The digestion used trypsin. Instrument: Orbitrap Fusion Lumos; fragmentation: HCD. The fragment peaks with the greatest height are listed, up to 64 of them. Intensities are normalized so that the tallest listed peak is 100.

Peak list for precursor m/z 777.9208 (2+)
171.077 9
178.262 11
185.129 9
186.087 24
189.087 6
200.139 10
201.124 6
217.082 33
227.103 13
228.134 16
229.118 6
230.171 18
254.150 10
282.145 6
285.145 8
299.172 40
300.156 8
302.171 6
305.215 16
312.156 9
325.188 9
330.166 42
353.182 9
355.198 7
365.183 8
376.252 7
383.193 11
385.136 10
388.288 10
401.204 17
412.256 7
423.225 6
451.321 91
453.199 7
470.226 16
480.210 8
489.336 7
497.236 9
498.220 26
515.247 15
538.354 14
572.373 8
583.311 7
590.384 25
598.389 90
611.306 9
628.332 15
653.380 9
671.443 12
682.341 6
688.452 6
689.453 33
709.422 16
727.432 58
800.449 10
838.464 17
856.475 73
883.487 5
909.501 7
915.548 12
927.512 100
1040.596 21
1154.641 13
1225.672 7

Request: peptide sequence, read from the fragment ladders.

From precursor m/z 777.9208 and charge 2+, the neutral mass comes to 1553.827 Da.

y ladder (C-terminus first), start = water + proton (19.018):
y1 451.321: +432.303 = K(+304.21)
y2 598.389: +147.068 = F
y3 727.432: +129.043 = E
y4 856.475: +129.043 = E
y5 927.512: +71.037 = A
y6 1040.596: +113.084 = L/I
y7 1154.641: +114.045 = N
y8 1225.672: +71.031 = A
The whole peptide (MH+) lies 329.16 above the last y ion, matching residues not identified by this step

b ladder, read from the N-terminal end, beginning with a proton (1.007):
b2 217.082: +216.075 = possibly D + T, or E + S
b3 330.166: +113.084 = L/I
b4 401.204: +71.038 = A
b5 515.247: +114.043 = N
b6 628.332: +113.085 = L/I

These steps get as far as [216.075 Da]LANLAEEFK[+304.2071], leaving the gaps open. L is written for L/I.

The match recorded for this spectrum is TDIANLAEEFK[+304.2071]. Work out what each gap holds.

TD weighs 216.075, for the gap of 216.075.
Peptide mass: 1553.826 Da (calculated).

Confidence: 99%
Assigned peaks:
185.129: internal IA
186.087: internal AN
189.087: a2
200.139: internal NL-CO
201.124: internal DI-CO
217.082: b2
228.134: internal NL
229.118: internal DI
299.172: internal IAN
300.156: internal DIA
302.171: a3
305.215: intact tag
312.156: b3-H2O
330.166: b3
383.193: b4-H2O
401.204: b4
412.256: internal IANL
451.321: y1
497.236: b5-H2O
498.220: b5-NH3
515.247: b5
598.389: y2
611.306: b6-NH3
628.332: b6
682.341: b7-NH3
709.422: y3-H2O
727.432: y3
838.464: y4-H2O
856.475: y4
909.501: y5-H2O
927.512: y5
1040.596: y6
1154.641: y7
1225.672: y8